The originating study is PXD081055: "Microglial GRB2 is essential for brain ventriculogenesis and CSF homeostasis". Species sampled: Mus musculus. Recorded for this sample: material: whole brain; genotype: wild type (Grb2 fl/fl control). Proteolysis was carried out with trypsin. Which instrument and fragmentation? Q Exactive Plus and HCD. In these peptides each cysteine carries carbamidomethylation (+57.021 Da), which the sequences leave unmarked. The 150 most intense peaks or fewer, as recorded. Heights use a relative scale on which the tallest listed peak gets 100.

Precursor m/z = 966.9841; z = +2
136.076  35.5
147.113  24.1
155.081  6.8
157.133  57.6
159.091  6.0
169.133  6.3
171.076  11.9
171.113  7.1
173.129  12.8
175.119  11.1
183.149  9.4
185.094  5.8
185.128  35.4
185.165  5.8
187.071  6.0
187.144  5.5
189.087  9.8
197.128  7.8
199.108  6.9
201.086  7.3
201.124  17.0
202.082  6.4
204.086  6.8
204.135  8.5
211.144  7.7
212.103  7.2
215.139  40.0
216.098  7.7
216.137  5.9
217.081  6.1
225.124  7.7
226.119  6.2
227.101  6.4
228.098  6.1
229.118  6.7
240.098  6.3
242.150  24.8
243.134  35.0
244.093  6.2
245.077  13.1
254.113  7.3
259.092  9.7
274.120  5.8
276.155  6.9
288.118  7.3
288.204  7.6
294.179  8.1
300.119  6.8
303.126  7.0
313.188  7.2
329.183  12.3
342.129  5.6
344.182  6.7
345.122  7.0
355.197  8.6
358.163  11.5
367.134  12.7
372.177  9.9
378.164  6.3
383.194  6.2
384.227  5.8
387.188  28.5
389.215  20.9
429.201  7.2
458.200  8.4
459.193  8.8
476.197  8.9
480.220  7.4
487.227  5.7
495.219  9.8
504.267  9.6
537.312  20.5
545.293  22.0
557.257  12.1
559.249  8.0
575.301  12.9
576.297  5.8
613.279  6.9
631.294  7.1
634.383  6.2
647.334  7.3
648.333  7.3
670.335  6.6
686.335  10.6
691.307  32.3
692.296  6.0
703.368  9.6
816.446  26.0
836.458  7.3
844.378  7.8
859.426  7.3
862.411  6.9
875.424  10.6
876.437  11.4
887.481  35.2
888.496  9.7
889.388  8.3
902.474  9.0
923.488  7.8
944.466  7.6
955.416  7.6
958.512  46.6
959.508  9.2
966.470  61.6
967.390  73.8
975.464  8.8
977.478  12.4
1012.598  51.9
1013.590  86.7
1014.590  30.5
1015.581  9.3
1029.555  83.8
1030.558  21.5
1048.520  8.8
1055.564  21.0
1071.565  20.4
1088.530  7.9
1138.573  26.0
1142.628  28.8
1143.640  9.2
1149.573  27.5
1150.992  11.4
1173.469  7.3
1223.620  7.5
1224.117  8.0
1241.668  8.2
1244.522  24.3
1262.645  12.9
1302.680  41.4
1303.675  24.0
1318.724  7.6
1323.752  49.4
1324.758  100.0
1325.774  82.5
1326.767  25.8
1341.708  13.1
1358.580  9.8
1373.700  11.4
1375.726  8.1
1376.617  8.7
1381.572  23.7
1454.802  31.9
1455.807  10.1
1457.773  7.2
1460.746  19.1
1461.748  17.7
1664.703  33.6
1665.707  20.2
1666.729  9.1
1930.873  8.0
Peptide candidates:
  LEETSACLAAALQAVEEK, probability 99%
PTMs: only the fixed ones; Theoretical neutral mass: 1931.9510 Da; Bonds covered: 15 of 17; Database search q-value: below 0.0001; Source protein: Caskin-1 (Caskin1, Q6P9K8); Species: Mus musculus; Precursor neutral mass: 1931.954 Da; Order not shown by the fragments: L1-E2, V15-E16
Peak labels:
* 147.11 = y1
* 215.14 = a2
* 225.12 = b2-H2O
* 243.13 = b2
* 276.16 = y2
* 313.19 = internal ALQ
* 344.18 = a3
* 358.16 = internal VEE
* 372.18 = b3
* 384.23 = internal AALQ
* 387.19 = y3-H2O
* 429.20 = internal AVEE
* 504.27 = y4
* 575.30 = y5
* 613.28 = b6-H2O
* 631.29 = b6
* 686.34 = y6-NH3
* 703.37 = y6
* 816.45 = y7
* 887.48 = y8
* 958.51 = y9
* 959.51 = y9 M+1
* 1029.56 = y10
* 1030.56 = y10 M+1
* 1142.63 = y11
* 1143.64 = y11 M+1
* 1302.68 = y12
* 1303.68 = y12 M+1
* 1373.70 = y13
* 1460.75 = y14
* 1461.75 = y14 M+1